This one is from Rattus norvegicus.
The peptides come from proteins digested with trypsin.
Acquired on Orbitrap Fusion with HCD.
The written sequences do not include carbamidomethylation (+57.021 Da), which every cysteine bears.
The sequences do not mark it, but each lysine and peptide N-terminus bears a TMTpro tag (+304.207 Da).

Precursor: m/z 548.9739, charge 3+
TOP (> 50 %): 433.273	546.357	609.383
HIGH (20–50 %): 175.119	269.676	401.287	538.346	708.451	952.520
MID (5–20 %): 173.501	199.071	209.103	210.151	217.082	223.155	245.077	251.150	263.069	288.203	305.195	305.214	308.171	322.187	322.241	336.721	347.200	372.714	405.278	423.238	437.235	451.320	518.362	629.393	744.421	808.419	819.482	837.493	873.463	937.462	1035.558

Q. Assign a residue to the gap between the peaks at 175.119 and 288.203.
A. gap=113.084; residue=leucine or isoleucine (L/I); residue mass=113.084

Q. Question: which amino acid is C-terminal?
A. R = arginine.

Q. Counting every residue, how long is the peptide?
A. A total of 11 residues.

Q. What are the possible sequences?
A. QLM(+15.99)DEVAHLLR (99%)

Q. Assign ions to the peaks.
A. [(175.119, "y1+"), (209.103, "internal AH"), (217.082, "internal DE-CO"), (223.155, "internal HL-CO"), (245.077, "internal DE"), (251.150, "internal HL"), (263.069, "internal M(+15.99)D"), (269.676, "y4++"), (288.203, "y2+"), (305.195, "y5++"), (305.214, "cleaved tag"), (308.171, "internal VAH"), (322.187, "internal AHL"), (401.287, "y3+"), (405.278, "a1+"), (433.273, "b1+"), (518.362, "a2+"), (538.346, "y4+"), (546.357, "b2+"), (609.383, "y5+"), (629.393, "b3-CH4SO+"), (708.451, "y6+"), (744.421, "b4-CH4SO+"), (808.419, "b4+"), (819.482, "y7-H2O+"), (837.493, "y7+"), (873.463, "b5-CH4SO+"), (937.462, "b5+"), (952.520, "y8+"), (1035.558, "y9-CH4SO+")]